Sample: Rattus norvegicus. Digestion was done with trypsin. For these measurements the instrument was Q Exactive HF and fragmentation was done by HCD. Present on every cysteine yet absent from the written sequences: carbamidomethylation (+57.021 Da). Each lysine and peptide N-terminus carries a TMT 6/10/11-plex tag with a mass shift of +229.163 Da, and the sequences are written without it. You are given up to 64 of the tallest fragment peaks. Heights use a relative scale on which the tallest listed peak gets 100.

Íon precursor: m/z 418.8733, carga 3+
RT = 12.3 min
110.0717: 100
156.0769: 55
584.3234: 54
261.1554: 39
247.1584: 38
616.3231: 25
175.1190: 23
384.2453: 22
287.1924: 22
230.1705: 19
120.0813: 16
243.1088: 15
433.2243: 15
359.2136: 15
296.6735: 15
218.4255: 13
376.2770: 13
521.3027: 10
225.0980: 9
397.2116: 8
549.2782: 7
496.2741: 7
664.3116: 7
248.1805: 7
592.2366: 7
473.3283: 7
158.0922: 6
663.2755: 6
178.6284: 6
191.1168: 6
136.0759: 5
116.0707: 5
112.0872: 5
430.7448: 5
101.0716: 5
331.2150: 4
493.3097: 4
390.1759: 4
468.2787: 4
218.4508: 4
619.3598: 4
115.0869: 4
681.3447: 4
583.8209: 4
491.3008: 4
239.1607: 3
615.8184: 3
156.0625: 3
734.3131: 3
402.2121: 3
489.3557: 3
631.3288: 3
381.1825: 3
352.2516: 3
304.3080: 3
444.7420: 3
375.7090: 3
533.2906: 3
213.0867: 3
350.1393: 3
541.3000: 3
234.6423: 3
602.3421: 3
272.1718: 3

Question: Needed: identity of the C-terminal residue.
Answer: H (histidine).

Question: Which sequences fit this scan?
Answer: GPHAASDFSH, near certain

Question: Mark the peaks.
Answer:
- immonium H, 110.0717
- immonium F, 120.0813
- y1, 156.0769
- y2-18, 225.0980
- cleaved tag, 230.1705
- y2, 243.1088
- b3^2, 261.1554
- b1, 287.1924
- b4^2, 296.6735
- b6^2, 375.7090
- b2, 384.2453
- y3, 390.1759
- b7^2, 433.2243
- a3, 493.3097
- b3, 521.3027
- y5, 592.2366
- y6, 663.2755
- y7, 734.3131

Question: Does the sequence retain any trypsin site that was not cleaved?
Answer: It has none.

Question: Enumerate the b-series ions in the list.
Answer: b1, b2, b3, b4, b6 and b7.

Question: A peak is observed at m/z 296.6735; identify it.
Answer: The ion observed at m/z 296.6735 is b4^2. It represents the first 4 residues (GPHA), charge 2+.